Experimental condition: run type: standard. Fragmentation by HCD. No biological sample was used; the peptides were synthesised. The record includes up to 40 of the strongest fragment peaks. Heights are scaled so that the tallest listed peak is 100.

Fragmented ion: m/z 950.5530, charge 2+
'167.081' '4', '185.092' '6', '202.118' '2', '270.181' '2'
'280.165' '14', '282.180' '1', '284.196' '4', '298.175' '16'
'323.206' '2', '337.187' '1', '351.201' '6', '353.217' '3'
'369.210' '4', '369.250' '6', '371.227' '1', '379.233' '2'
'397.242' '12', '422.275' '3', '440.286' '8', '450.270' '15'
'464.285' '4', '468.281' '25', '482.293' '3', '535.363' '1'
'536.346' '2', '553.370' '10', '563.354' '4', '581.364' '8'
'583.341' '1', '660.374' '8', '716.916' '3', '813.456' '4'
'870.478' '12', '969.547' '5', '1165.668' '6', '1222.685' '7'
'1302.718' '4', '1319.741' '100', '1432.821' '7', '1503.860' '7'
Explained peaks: {"167.081": "b2-H2O", "185.092": "b2", "270.181": "a3", "280.165": "b3-H2O", "282.180": "internal ALP", "284.196": "internal LVA", "298.175": "b3", "351.201": "internal PGPV", "353.217": "internal GPVV", "369.250": "a4", "371.227": "internal SLVA", "379.233": "b4-H2O", "397.242": "b4", "440.286": "a5", "450.270": "b5-H2O", "468.281": "b5", "553.370": "a6", "563.354": "b6-H2O", "581.364": "b6", "583.341": "y12^2+", "660.374": "y14^2+", "716.916": "y15^2+", "813.456": "y8", "870.478": "y9", "969.547": "y10", "1165.668": "y12", "1222.685": "y13", "1302.718": "y14-NH3", "1319.741": "y14", "1432.821": "y15", "1503.860": "y16"}
Candidates:
1. PSLVALPGPVVGPGANVSLR [99%]
PTMs: none
Formula: C86H146N24O24
Monoisotopic mass: 1899.0942 Da
Precursor mass error: -1.4 ppm
Observed mass: 1899.091 Da